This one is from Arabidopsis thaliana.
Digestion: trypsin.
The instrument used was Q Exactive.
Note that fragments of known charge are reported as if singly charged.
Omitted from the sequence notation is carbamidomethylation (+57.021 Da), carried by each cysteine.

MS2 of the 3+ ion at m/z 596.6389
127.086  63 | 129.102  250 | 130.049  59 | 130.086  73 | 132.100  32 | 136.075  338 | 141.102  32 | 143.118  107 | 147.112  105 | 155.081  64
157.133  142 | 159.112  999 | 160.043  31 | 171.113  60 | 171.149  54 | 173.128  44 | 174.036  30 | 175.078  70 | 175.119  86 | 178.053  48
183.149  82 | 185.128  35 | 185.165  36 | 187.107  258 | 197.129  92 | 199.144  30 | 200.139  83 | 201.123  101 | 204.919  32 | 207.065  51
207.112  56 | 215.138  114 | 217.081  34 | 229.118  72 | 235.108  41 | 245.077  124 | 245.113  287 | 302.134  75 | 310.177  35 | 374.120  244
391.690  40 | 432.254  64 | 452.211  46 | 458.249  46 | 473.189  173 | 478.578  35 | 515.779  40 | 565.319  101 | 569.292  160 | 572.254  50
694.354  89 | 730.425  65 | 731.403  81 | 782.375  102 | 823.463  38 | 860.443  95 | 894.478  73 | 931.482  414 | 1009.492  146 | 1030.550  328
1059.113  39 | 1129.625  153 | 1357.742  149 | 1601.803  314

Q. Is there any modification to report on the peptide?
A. No, none.

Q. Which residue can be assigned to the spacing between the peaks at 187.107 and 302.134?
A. The spacing of 115.027 matches aspartate (D), whose residue mass is 115.027.

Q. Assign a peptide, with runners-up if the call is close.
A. SVDEEVVVAEEGIREK
Certainty: near certain

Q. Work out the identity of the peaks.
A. 147.112 y1, 432.254 y3, 731.403 y6, 860.443 y7, 931.482 y8, 1030.550 y9, 515.779 y9^2, 1129.625 y10, 565.319 y10^2, 1601.803 y14, 187.107 b2, 302.134 b3, 129.102 y1-H2O, 130.086 y1-NH3, 159.112 a2, 143.118 internal VA-CO, 171.113 internal VA, 171.149 internal VV-CO, 199.144 internal VV, 201.123 internal EV-CO, 217.081 internal DE-CO, 229.118 internal EV, 245.077 internal DE, 374.120 internal DEE, 473.189 internal VDEE

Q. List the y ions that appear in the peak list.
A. y1, y3, y6, y7, y8, y9, y10 and y14.

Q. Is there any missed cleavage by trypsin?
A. Yes, 1; the enzyme did not cut after R14.

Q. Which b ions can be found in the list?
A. b2 and b3.

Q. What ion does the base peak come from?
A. m/z 159.112 = a2; the first 2 residues (SV), charge 1+, minus CO.